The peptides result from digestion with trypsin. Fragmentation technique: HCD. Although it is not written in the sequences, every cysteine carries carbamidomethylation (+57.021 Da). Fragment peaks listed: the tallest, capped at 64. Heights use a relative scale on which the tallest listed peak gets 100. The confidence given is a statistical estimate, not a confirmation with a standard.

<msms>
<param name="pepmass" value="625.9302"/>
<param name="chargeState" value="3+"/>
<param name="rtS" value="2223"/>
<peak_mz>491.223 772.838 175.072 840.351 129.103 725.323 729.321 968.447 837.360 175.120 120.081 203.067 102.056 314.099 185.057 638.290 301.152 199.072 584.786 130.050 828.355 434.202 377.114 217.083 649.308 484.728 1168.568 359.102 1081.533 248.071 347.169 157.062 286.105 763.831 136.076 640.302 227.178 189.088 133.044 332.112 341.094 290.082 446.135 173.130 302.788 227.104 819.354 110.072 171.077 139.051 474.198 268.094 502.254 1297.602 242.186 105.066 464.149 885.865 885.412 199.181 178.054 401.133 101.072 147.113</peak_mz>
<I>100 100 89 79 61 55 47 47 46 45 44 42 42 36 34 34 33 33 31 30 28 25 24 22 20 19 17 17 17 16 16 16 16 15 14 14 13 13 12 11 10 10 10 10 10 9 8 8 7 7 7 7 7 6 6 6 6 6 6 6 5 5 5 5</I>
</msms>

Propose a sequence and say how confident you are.
DSESCESLKDSFGSGDR
Certainty: 99%

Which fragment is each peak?
102.056 -> imm. E | 120.081 -> imm. F | 133.044 -> imm. C(cam) | 175.072 -> a2 | 175.120 -> y1 | 185.057 -> b2-H2O | 189.088 -> int(SE-CO) | 199.072 -> int(SE-H2O) | 203.067 -> b2 | 217.083 -> int(SE) | 242.186 -> int(LK) | 248.071 -> int(SC) | 290.082 -> int(CE) | 314.099 -> b3-H2O | 332.112 -> b3 | 347.169 -> y3 | 359.102 -> int(ESC-H2O) | 377.114 -> int(ESC) | 401.133 -> b4-H2O | 434.202 -> y4 | 464.149 -> int(SESC) | 474.198 -> y5-NH3 | 484.728 -> y9++ | 491.223 -> y5 | 584.786 -> y11++ | 638.290 -> y6 | 640.302 -> y12-H2O++ | 649.308 -> y12++ | 725.323 -> y7 | 729.321 -> y13++ | 763.831 -> y14-H2O++ | 772.838 -> y14++ | 828.355 -> y15-H2O++ | 837.360 -> y15++ | 840.351 -> y8 | 968.447 -> y9 | 1081.533 -> y10 | 1168.568 -> y11 | 1297.602 -> y12

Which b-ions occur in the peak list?
b2 and b3.

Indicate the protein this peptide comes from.
Phospholipid phosphatase-related protein type 4 (Plppr4, Q7TME0, Mus musculus), residues 672 to 688; number of other genes with the same peptide: 1.

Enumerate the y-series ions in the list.
y1, y3, y4, y5, y6, y7, y8, y9, y10, y11, y12, y13, y14 and y15.

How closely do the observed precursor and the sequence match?
The calculated m/z is 625.9269, so the error is +5.3 ppm.